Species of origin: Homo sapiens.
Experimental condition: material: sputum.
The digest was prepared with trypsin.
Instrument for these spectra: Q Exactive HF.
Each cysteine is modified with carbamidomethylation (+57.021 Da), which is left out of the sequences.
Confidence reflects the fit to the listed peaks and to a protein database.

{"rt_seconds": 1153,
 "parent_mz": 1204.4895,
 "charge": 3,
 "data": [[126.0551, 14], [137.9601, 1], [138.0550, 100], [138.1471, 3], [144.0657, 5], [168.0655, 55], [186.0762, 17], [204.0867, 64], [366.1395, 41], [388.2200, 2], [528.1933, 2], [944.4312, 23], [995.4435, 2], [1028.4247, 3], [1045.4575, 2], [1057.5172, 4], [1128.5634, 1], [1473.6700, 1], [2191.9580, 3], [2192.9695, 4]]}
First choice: unassigned
Measured neutral mass: 3610.447 Da